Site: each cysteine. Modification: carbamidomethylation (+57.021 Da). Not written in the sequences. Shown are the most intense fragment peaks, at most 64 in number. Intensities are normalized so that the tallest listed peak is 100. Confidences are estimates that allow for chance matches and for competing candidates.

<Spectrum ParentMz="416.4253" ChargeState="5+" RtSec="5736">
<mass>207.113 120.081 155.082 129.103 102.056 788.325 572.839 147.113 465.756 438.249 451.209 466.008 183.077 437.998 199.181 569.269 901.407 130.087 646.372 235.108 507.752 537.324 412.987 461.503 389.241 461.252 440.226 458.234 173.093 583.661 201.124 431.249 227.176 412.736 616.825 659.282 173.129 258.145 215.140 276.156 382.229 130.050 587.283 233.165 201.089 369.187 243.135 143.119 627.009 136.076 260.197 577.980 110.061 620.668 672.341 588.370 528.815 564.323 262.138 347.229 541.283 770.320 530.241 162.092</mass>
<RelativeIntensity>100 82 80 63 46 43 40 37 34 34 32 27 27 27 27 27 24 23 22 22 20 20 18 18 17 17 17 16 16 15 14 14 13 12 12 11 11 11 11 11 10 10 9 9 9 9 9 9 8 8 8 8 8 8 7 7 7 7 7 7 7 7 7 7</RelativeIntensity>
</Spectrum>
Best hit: EAETRAEFAERTVAKLEK
Match probability: 99%
PTMs: none
Formula: C89H148N26O31
Precursor mass error: +4.7 ppm
Matched intensity: 41%
Cleavages seen: 10 of 17
Protein match: Tropomyosin alpha-4 chain (TPM4, P67936)
Residues: 198-215
Protein's organism: Homo sapiens
Order taken from the database: E1-A2, T4-R5, A6-E7, E10-V13, A14-K15
Identified fragments:
mz,ion
102.056,a1+
120.081,Imm-F
129.103,y1-H2O+
130.087,y1-NH3+
147.113,y1+
173.093,a2+
183.077,b2-H2O+
201.089,b2+
258.145,y2-H2O+
276.156,y2+
382.229,y10+++
389.241,y3+
431.249,y11+++
458.234,internal AETR
528.815,y9-NH3++
537.324,y9++
564.323,y10-NH3++
569.269,b5-H2O+
572.839,y10++
583.661,y15+++
587.283,b5+
588.370,y5+
646.372,y11++

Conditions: Organism: Homo sapiens. The digestion used trypsin. How were the ions fragmented? By HCD.